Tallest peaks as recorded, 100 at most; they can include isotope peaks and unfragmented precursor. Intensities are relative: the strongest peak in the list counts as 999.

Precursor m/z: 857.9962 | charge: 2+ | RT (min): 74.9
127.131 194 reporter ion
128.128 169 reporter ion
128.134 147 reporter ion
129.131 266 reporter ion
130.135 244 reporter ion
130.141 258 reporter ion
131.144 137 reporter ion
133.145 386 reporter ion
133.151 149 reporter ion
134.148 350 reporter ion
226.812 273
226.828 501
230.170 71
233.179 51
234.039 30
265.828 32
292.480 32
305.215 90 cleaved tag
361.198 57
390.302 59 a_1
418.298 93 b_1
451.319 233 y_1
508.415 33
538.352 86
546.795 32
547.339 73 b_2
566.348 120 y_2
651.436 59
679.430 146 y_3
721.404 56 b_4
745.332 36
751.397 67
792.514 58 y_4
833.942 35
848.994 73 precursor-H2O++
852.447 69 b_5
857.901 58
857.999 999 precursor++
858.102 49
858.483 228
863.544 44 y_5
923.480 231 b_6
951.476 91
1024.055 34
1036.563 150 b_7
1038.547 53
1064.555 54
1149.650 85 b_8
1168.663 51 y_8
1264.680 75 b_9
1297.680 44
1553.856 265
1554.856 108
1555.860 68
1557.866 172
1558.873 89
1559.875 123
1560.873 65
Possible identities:
- [TMTpro]-IESSMAIIDK[TMTpro] [99%]
Modifications: a TMTpro tag on the N-terminus and a TMTpro tag on K10; Error: -3.1 ppm; Intensity explained: 63%; Species: Bdellovibrio bacteriovorus; Observed mass: 1713.978 Da; Order not fixed by the main ion series: none

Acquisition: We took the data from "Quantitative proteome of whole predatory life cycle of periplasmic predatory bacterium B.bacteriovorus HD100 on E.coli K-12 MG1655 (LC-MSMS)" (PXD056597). The biological source of the sample is Bdellovibrio bacteriovorus HD100. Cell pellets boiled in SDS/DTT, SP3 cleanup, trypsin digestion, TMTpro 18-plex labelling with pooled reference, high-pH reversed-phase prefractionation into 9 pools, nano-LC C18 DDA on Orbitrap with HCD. The sample: strain: HD100 and K-12 MG1655; material: cell pellet; genotype: wild type; medium: Ca/HEPES buffer. The protease here was trypsin. Tandem mass spectra were obtained on Orbitrap Fusion Lumos.